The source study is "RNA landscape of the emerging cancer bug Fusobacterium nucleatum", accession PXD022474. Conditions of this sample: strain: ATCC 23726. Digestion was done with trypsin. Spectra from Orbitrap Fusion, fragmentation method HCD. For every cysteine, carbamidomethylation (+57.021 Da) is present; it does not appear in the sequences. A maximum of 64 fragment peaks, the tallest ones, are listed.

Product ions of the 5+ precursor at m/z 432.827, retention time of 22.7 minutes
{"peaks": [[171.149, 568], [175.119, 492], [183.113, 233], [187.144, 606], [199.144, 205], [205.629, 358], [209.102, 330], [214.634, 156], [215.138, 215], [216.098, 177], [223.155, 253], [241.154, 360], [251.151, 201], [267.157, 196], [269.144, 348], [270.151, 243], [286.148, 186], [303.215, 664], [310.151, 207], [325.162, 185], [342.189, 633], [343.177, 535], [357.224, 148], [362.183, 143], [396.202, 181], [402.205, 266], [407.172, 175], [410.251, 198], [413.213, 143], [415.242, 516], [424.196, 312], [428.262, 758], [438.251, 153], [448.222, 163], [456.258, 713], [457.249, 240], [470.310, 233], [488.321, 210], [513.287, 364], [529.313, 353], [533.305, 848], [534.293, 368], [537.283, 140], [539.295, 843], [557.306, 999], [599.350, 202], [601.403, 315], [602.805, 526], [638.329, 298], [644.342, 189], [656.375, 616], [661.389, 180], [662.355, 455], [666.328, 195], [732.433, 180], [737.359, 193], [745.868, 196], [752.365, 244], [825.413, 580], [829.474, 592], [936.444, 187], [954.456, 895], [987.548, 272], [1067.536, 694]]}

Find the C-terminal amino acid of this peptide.
R = arginine.

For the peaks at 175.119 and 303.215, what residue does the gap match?
That is a gap of 128.096, so it matches lysine (K) (residue mass 128.095).

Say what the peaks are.
175.12: y1+
303.22: y2+
533.31: y4+
267.16: y4++
662.36: y5+
825.41: y6+
413.21: y6++
954.46: y7+
1067.54: y8+
602.81: y9++
402.21: y9+++
638.33: y10++
745.87: y12++
286.15: b2+
343.18: b3+
456.26: b4+
557.31: b5+
644.34: y5-H2O+
936.44: y7-H2O+
737.36: y12-NH3++
325.16: b3-H2O+
438.25: b4-H2O+
539.30: b5-H2O+
270.15: b5-H2O++
428.26: a4+
529.31: a5+
187.14: int(IT-CO)
209.10: int(AH)
215.14: int(IT)
216.10: int(NT)
223.16: int(HI-CO)
251.15: int(HI)
310.15: int(TAH)
424.20: int(NTAH)

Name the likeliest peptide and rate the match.
ERGITINTAHIEYETEKR (99%)

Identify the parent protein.
Elongation factor Tu (tuf, Q8R603), residues 58 to 75.

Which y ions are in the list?
y1, y2, y4, y5, y6, y7, y8, y9, y10 and y12.